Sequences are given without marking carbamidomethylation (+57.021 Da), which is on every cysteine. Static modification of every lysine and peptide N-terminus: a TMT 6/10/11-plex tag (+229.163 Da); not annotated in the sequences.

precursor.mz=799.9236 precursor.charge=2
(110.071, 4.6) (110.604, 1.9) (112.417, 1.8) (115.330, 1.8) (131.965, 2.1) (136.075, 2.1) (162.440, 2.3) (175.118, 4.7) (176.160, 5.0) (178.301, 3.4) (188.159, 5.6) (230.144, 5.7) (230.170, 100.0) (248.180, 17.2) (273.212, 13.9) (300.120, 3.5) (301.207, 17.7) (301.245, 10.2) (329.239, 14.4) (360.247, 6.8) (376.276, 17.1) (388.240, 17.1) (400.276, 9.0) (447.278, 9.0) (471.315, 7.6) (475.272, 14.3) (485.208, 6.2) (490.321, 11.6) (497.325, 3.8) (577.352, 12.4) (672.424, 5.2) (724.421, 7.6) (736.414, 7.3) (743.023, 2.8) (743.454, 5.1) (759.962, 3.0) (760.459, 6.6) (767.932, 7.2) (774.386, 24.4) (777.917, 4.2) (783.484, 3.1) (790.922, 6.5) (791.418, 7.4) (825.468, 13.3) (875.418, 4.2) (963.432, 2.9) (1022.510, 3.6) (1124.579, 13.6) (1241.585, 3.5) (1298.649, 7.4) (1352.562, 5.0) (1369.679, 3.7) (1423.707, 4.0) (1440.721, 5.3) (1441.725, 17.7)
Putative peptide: ASSPSDTFSNK
Certainty: confident, 99%
Competing matches: none
Matched intensity: 61%; Bond coverage: 8 of 10; Measured neutral mass: 1597.833 Da; Residues whose order the peaks leave open: P4-D6
Peak annotations:
tag ion	230.170
a1	273.212
PSD internal	300.120
b1	301.207
a2	360.247
y1	376.276
b2	388.240
a3	447.278
b3	475.272
y2	490.321
y3	577.352
y4	724.421
b6	774.386
p-18^2	790.922
p-17^2	791.418
y5	825.468
b8	1022.510
y8	1124.579
y10	1298.649

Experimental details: Species listed for the study: Homo sapiens and Mus musculus. Sample details: method: TMT isobaric labelling, high pH reversed-phase fractionation, nanoLC-MS/MS DDA; fraction: fraction 10. enzyme=trypsin. The experiment used HCD for fragmentation.